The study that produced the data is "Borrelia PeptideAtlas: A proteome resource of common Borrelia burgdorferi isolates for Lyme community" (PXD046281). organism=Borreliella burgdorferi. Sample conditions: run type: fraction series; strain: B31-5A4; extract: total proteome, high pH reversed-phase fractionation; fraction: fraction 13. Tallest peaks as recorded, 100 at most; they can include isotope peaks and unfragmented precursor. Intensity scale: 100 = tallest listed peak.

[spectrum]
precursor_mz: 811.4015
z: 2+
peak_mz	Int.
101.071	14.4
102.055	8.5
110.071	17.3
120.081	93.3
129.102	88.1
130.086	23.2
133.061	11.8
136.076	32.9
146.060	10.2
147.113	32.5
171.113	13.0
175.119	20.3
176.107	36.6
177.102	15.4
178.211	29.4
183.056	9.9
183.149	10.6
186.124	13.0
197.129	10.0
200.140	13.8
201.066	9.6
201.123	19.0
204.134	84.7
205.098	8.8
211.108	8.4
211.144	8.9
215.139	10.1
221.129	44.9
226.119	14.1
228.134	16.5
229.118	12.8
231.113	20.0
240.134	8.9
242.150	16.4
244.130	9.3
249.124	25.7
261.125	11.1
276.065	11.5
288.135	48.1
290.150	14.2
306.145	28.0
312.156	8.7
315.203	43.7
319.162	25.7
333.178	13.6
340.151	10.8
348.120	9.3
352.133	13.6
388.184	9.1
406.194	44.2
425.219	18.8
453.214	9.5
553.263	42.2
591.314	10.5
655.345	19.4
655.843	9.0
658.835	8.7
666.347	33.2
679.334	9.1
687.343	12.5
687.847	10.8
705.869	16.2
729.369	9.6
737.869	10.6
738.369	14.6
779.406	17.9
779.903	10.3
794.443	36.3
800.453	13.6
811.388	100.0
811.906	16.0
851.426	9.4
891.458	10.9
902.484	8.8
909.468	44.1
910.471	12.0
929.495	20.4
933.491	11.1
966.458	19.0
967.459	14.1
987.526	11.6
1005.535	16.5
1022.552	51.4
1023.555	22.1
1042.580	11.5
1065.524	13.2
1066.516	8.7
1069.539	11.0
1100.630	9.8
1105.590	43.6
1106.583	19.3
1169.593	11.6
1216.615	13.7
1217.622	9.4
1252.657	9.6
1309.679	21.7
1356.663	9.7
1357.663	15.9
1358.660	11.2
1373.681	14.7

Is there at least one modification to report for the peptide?
Yes - oxidation on M5.

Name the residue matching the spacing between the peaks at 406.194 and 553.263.
The gap comes to 147.069. The residue that fits is phenylalanine (F), residue mass 147.068.

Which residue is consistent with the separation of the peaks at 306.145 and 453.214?
It works out to 147.069, which fits phenylalanine (F) (residue mass 147.068).

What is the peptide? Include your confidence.
FTGFM[Oxidation]LDKLFSDGK [0.99]

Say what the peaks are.
F immonium 120.081, y1-18 129.102, y1-17 130.086, y1 147.113, internal-GF-28 177.102, y2-18 186.124, internal-LD-28 201.123, y2 204.134, internal-GF 205.098, a2 221.129, internal-LD 229.118, b2-18 231.113, internal-DK 244.130, b2 249.124, internal-M[Oxidation]L 261.125, b3-18 288.135, b3 306.145, y3 319.162, internal-GFM[Oxidation] 352.133, y4-18 388.184, y4 406.194, a4 425.219, b4 453.214, y5 553.263, y12-64^2 655.345, y12-64^2+i 655.843, y11^2 658.835, y6 666.347, y12^2 687.343, y12^2+i 687.847, y13-64^2 705.869, y13^2 737.869, y13^2+i 738.369, prec-64^2 779.406, prec-64^2+i 779.903, y7 794.443, y8-18 891.458, y8 909.468, y8+i 910.471, y9-17 1005.535, y9 1022.552, y9+i 1023.555, b9 1069.539, y10-64 1105.590, y10-64+i 1106.583, y10 1169.593, b10 1216.615, b10+i 1217.622, y11-64 1252.657, y12-64 1309.679, y12-17 1356.663, y12-17+i 1357.663, y12-17+2i 1358.660, y12 1373.681

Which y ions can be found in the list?
y1, y2, y3, y4, y5, y6, y7, y8, y9, y10, y11, y12 and y13.

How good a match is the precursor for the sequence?
The error is +1.6 ppm relative to the theoretical m/z of 811.4002.